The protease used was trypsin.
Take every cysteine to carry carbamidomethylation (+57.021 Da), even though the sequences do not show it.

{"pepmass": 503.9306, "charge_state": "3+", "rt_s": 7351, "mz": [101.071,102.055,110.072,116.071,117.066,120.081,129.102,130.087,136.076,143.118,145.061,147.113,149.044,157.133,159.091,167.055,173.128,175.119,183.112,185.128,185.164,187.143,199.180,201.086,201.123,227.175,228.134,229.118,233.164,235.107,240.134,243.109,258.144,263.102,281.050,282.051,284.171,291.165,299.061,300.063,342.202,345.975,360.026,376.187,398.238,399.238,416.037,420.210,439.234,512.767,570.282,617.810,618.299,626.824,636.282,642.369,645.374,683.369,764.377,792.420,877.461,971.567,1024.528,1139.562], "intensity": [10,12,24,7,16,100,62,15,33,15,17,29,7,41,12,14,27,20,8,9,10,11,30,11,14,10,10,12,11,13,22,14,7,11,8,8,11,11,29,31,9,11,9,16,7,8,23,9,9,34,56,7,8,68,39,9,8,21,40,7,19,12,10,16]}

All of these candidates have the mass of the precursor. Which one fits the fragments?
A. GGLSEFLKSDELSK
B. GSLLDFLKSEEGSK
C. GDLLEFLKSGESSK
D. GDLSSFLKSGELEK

Chosen: B (GSLLDFLKSEEGSK). b and y ions with a match: 2 for A, 15 for B, 1 for C and 2 for D.

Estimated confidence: almost certain
Identified fragments: [(102.055, "imm(E)"), (117.066, "a2"), (120.081, "imm(F)"), (129.102, "y1-H2O"), (130.087, "y1-NH3"), (145.061, "b2"), (147.113, "y1"), (173.128, "internal SL-CO"), (183.112, "internal SL-H2O"), (199.180, "internal LL-CO"), (201.123, "internal SL"), (227.175, "internal LL"), (229.118, "internal LD"), (235.107, "internal DF-CO"), (240.134, "b3-H2O"), (258.144, "b3"), (263.102, "internal DF"), (291.165, "y3"), (342.202, "internal LLD"), (376.187, "internal LDF"), (420.210, "y4"), (439.234, "y8++"), (512.767, "y9++"), (570.282, "y10++"), (626.824, "y11++"), (636.282, "y6"), (683.369, "y12++"), (764.377, "y7"), (877.461, "y8"), (1024.528, "y9"), (1139.562, "y10")]